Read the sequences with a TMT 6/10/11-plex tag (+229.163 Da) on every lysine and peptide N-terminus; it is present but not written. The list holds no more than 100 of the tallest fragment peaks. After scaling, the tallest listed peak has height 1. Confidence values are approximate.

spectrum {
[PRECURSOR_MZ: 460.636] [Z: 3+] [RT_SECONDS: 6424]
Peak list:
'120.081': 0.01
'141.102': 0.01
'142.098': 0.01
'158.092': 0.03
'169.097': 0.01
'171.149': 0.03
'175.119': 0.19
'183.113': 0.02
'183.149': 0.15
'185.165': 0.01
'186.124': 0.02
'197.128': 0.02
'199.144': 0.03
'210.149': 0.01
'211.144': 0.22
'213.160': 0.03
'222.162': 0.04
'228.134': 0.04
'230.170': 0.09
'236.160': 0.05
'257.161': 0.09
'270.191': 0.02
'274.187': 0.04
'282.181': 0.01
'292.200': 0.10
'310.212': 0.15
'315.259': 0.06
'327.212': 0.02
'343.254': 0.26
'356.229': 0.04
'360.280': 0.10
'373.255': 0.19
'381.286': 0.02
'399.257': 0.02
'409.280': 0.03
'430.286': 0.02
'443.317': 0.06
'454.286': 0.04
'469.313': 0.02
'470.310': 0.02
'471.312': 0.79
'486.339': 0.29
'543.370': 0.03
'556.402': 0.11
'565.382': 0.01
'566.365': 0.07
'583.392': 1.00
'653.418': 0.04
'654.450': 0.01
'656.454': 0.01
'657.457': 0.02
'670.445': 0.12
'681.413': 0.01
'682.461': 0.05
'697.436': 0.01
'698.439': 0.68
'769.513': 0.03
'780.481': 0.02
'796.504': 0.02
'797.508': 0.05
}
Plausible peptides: {"LQLNVPLVVR": 0.99}
PTMs: only the fixed ones
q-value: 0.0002
Observed mass: 1378.886 Da
Order taken from the database: none
Ions assigned:
ion	m/z
y1 +R	175.119
y2 +V	274.187
y3 +V	373.255
y4 +L	486.339
y5 +P	583.392
y5 2+	292.200
y6 +V	682.461
y7 +N	796.504
b1 +L	343.254
b2 +Q	471.312
b4 +LN	698.439
b5 +V	797.508
y1-NH3	158.092
y2-NH3	257.161
y3-NH3	356.229
y4-NH3	469.313
y5-NH3	566.365
b2-NH3	454.286
b4-NH3	681.413
b5-NH3	780.481
a1	315.259
a2	443.317
a3	556.402
a4	670.445
a5	769.513
int(VV-CO)	171.149
int(PL-CO)	183.149
int(LV-CO)	185.165
int(VP)	197.128
int(VV)	199.144
int(PL)	211.144
int(LV)	213.160
int(LN)	228.134
int(VPL)	310.212
int(VPLV)	409.280
cleaved tag	230.170

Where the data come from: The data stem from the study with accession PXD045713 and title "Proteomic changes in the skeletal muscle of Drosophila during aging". Derived from Drosophila melanogaster. Experimental condition: run type: fraction series; strain: w1118; material: thorax (skeletal muscle), male; mixed conditions: age 1 week and 8 weeks; fraction: 13. The sample was digested using trypsin. Note that the data were acquired on Orbitrap Fusion with HCD fragmentation.